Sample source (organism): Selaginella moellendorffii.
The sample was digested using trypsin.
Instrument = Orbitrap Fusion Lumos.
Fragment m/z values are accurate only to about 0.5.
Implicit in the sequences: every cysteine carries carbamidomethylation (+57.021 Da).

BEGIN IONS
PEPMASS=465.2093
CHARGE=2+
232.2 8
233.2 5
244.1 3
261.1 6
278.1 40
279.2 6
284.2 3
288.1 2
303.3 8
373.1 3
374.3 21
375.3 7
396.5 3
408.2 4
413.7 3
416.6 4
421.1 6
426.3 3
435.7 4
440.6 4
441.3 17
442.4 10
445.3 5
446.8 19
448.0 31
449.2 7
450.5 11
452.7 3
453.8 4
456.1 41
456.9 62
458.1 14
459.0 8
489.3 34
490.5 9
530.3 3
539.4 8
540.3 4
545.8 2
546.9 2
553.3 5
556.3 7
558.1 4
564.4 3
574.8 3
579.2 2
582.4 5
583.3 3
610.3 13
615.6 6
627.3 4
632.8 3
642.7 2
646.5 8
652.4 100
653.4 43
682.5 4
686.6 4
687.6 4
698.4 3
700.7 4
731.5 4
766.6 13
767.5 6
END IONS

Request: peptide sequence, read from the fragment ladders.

At charge 2+, a precursor m/z of 465.2093 gives a neutral mass of 928.404 Da.

y ladder, starting at 19.018 for water plus a proton, read from the C-terminus:
y2 232.2: +213.2 = possibly G + R, or N + V
y3 303.3: +71.1 = A
y4 374.3: +71.0 = A
y5 489.3: +115.0 = D
y6 652.4: +163.1 = Y
y7 766.6: +114.2 = N
What remains between the final y ion and the whole peptide (MH+)? 162.8 = Y

b series read N-terminus first; origin at a proton (1.007):
b2 278.1: +277.1 = possibly N + Y
b3 441.3: +163.2 = Y
b4 556.3: +115.0 = D
b5 627.3: +71.0 = A
b6 698.4: +71.1 = A
End of the b ladder to MH+ - H2O: 213.0 = possibly G + R, or N + V

Together the steps give YNYDAA<213.2>, with each open stretch written as its mass.

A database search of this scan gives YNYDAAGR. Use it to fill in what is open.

- GR: calculated 213.123, observed 213.2
Whole peptide: calculated 928.404 Da, measured 928.404.

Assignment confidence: 99%
Peak identities: y6 at 652.4 | y6 isotope at 653.4 | precursor-18^2+ at 456.1 | b2 at 278.1 | y5 at 489.3 | y4 at 374.3 | b3 at 441.3 | y7 at 766.6 | b5-17 at 610.3 | y5 isotope at 490.5 | y3 at 303.3 | y2 at 232.2 | b4 at 556.3 | y4 isotope at 375.3 | y7 isotope at 767.5 | b2-17 at 261.1 | b5 at 627.3 | b6 at 698.4